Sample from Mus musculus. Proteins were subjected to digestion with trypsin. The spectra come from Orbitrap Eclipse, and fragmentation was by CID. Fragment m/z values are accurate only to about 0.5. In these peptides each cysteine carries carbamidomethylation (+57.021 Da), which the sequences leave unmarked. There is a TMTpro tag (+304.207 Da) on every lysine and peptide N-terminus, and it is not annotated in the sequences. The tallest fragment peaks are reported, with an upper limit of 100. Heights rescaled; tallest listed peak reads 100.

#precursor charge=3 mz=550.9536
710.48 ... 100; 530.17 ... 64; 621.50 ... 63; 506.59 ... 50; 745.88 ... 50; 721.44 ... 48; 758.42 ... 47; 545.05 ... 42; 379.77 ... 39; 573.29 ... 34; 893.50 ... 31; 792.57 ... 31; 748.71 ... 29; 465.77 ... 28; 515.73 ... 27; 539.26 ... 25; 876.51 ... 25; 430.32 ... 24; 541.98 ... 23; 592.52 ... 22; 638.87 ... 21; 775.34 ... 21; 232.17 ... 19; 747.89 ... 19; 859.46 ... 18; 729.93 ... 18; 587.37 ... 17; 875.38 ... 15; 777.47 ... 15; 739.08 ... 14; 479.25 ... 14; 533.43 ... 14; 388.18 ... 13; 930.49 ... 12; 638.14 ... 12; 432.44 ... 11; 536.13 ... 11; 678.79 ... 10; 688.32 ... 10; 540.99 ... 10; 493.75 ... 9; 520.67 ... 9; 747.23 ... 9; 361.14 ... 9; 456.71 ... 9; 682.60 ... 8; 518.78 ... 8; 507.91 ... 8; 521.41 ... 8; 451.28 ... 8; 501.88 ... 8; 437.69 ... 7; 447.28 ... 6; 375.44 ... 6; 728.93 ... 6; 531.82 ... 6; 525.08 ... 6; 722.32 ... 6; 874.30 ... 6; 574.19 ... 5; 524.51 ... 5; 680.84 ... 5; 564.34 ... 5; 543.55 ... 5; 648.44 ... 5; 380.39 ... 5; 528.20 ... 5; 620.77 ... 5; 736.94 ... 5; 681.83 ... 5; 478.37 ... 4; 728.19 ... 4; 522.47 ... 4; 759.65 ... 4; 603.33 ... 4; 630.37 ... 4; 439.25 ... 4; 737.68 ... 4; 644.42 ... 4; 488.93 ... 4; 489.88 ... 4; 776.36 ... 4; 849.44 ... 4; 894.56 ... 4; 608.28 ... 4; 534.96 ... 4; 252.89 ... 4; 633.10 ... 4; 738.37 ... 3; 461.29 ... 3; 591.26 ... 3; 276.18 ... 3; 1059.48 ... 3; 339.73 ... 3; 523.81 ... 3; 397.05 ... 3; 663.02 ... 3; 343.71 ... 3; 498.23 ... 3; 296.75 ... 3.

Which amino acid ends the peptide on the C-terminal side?
R (arginine).

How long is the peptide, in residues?
12 residues long.

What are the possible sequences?
SSLEATHDMVTR, 99%

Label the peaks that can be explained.
276.18 (y2), 375.44 (y3), 379.77 (y6++), 430.32 (y7++), 465.77 (y8++), 479.25 (b2), 506.59 (y4), 515.73 (b7++), 530.17 (y9++), 545.05 (precursor-H2O+++), 573.29 (b8++), 592.52 (b3), 603.33 (y5-H2O), 621.50 (y5), 638.87 (b9++), 688.32 (b10++), 721.44 (b4), 722.32 (b4 isotope), 729.93 (b11-H2O++), 739.08 (b11++), 758.42 (y6), 792.57 (b5), 859.46 (y7), 893.50 (b6), 894.56 (b6 isotope), 930.49 (y8), 1059.48 (y9)

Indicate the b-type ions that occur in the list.
b2, b3, b4, b5, b6, b7, b8, b9, b10 and b11.